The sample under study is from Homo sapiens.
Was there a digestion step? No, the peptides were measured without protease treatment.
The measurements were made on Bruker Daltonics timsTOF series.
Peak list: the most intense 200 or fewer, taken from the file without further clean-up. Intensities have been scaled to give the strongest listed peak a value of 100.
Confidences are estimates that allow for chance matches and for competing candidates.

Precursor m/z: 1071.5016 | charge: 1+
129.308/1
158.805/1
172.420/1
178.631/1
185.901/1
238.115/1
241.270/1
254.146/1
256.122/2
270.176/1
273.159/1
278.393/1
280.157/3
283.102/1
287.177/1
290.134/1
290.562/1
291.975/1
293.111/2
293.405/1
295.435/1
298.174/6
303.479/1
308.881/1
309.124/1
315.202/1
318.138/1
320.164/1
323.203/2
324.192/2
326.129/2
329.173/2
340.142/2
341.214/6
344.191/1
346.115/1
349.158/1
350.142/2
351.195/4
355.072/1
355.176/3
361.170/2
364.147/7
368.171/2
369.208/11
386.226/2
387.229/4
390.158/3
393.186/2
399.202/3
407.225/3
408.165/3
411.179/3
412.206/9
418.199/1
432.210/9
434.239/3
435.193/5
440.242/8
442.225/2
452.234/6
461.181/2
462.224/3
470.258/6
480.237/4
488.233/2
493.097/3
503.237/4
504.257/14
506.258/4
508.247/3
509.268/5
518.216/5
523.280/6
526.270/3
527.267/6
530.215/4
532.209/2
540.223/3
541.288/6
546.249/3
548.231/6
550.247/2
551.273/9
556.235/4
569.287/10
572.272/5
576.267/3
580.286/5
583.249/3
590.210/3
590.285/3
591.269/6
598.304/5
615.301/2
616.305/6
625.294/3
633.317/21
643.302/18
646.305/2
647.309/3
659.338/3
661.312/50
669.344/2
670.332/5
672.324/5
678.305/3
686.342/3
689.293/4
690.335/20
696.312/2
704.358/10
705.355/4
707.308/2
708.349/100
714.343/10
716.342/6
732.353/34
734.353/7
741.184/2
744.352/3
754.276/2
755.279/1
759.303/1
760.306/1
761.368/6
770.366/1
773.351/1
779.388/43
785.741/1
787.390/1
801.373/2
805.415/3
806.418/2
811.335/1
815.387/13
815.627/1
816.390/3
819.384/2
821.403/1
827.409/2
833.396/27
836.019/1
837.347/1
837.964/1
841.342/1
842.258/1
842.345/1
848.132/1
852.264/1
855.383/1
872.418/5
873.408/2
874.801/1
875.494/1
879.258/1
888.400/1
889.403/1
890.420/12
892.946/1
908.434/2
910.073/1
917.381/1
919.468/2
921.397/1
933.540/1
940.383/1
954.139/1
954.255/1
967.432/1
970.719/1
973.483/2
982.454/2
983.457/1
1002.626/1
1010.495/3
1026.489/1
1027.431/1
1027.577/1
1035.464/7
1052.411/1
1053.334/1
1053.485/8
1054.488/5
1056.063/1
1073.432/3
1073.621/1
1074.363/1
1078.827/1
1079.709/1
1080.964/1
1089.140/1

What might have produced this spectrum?
YEAPSLATGY (99%)

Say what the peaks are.
238.12 [int. APS-H2O] | 256.12 [int. APS] | 293.11 [b2] | 298.17 [int. PSL] | 340.14 [y3] | 364.15 [b3] | 369.21 [int. APSL] | 411.18 [y4] | 470.26 [int. PSLAT] | 506.26 [y5-H2O] | 530.22 [b5-H2O] | 548.23 [b5] | 633.32 [a6] | 643.30 [b6-H2O] | 661.31 [b6] | 690.34 [y7-H2O] | 704.36 [a7] | 705.36 [a7 isotope] | 708.35 [y7] | 714.34 [b7-H2O] | 732.35 [b7] | 761.37 [y8-H2O] | 779.39 [y8] | 815.39 [b8-H2O] | 816.39 [b8-H2O isotope] | 833.40 [b8] | 872.42 [b9-H2O] | 873.41 [b9-H2O isotope] | 890.42 [b9] | 908.43 [y9] | 1053.49 [precursor-H2O] | 1054.49 [precursor-H2O isotope]

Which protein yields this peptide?
Proteasome subunit beta type-4 (PSMB4, P28070), residues 177 to 186.